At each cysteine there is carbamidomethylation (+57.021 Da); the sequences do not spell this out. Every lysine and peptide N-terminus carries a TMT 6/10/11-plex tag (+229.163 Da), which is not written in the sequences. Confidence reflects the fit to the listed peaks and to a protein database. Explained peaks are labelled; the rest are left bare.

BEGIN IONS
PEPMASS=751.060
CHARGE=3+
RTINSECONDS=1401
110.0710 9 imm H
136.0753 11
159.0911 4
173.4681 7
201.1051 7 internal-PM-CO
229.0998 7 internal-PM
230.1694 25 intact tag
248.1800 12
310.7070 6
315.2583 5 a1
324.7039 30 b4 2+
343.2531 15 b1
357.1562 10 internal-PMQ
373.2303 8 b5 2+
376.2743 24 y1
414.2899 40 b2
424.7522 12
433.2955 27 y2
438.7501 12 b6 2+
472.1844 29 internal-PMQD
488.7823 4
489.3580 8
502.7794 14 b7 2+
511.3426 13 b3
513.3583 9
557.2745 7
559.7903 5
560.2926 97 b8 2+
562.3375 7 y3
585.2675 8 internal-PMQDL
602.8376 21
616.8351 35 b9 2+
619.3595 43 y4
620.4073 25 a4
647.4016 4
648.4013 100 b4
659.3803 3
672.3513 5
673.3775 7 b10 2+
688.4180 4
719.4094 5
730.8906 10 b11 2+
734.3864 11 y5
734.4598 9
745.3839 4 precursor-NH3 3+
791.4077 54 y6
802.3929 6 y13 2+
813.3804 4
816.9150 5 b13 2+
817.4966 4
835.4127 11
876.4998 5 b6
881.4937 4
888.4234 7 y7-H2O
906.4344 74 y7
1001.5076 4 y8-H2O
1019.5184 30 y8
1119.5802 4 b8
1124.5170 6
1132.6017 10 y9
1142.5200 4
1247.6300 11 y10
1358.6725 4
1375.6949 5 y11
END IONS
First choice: LAPHPMQDLIDGDGEGK
Probability: 99%
Protein: Glycine cleavage system P protein (CTHT_0010930, G0S0R1)
Location: 1012-1028
Precursor neutral mass: 2250.158 Da
Order not shown by the fragments: none

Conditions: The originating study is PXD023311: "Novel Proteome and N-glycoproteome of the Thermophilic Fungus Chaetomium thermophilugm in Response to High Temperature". The sample was taken from Thermochaetoides thermophila. Experimental condition: strain: CGMCC 3.17990; material: mycelium; medium: CCM medium; time: 3 days growth; temperature: 30, 50 and 55 °C mixed in one TMT set; fraction: 9. Digestion protease: trypsin. Tandem mass spectra were obtained on Q Exactive Plus by means of HCD fragmentation.